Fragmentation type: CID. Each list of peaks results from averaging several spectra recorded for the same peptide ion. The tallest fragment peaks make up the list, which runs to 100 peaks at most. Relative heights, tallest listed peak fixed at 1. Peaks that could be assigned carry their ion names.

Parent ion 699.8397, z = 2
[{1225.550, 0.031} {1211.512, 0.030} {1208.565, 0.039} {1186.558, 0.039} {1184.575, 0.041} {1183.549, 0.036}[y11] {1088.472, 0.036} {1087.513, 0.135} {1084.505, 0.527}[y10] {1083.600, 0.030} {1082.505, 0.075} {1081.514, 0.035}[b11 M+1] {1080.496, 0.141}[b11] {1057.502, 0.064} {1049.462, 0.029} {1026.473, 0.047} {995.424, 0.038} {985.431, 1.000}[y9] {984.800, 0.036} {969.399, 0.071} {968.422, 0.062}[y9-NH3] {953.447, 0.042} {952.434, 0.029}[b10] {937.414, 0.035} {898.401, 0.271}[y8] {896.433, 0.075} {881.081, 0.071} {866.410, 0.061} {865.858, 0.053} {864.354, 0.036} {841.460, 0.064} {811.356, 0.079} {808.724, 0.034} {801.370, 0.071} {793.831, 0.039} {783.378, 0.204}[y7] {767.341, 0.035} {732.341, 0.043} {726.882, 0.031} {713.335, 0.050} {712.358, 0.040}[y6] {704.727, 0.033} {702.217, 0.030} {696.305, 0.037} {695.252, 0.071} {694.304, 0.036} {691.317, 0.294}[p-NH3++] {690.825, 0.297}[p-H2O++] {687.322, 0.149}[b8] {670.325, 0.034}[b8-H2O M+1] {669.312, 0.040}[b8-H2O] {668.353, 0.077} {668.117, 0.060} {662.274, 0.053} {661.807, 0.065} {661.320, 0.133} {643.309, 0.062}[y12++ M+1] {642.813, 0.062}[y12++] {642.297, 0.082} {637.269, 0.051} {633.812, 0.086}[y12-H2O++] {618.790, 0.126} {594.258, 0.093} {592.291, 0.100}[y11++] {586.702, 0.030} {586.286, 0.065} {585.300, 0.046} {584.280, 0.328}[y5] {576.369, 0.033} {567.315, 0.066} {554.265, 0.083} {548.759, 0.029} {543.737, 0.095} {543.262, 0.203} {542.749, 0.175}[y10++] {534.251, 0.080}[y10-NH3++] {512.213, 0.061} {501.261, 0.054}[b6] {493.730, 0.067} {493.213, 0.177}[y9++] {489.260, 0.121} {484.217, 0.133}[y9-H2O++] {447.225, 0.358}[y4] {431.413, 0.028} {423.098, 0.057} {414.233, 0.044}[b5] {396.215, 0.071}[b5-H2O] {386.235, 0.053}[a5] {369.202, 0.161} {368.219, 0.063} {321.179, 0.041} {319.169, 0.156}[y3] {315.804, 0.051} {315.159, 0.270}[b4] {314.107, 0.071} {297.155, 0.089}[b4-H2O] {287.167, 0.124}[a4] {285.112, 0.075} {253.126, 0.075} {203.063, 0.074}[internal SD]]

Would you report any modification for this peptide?
No, nothing to report.

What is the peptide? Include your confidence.
GGTVVSDAQHQGSR
Estimated confidence: confident
Runners-up: none found

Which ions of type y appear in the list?
y3, y4, y5, y6, y7, y8, y9, y10, y11 and y12.

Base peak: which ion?
For m/z 985.431, the assignment is y9: the last 9 residues (SDAQHQGSR), charge 1+.